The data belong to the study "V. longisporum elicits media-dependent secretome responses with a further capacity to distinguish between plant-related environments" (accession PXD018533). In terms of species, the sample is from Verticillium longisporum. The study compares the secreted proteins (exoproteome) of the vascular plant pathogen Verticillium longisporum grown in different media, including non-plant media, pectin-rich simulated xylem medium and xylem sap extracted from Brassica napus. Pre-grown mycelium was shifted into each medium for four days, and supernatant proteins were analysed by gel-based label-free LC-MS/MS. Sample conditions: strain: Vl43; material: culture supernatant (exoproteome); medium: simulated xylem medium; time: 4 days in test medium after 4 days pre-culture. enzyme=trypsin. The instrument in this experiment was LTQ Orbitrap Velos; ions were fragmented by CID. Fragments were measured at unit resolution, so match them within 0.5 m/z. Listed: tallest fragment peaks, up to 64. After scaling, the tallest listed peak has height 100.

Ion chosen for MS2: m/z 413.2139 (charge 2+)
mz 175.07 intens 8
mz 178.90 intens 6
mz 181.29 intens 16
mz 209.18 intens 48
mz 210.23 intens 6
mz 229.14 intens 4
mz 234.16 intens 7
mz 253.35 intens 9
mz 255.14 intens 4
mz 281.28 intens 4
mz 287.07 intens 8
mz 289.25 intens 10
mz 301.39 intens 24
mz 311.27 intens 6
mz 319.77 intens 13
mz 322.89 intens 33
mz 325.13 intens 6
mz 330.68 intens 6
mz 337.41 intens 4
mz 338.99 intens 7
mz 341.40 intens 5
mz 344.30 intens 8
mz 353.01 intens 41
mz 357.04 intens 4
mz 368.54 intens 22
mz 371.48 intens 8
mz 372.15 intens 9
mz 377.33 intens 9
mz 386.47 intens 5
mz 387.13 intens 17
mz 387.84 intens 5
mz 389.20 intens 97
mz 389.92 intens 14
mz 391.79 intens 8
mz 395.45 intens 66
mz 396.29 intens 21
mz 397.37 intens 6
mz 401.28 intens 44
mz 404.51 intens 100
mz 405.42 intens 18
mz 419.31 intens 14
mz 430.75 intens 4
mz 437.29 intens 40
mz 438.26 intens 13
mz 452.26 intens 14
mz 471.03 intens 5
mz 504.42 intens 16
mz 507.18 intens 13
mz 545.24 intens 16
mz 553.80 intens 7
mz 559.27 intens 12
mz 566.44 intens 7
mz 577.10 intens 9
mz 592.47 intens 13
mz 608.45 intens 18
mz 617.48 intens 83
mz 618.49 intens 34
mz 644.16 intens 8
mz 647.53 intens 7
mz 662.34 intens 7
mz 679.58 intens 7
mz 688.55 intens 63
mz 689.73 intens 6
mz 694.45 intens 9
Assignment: HAIDNGAK (0.99)
Modifications: none | Chemical formula: C34H56N12O12 | Mass error: -1.0 ppm | Backbone bonds with an ion: 6 of 7 | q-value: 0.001
Interpreted peaks: 389.20 y4+; 504.42 y5+; 617.48 y6+; 688.55 y7+; 209.18 b2+; 437.29 b4+; 608.45 b6+; 679.58 b7+; 419.31 b4-H2O+; 662.34 b7-NH3+; 181.29 a2+; 404.51 prec-H2O++; 438.26 b4+ iso1; 618.49 y6+ iso1; 689.73 y7+ iso1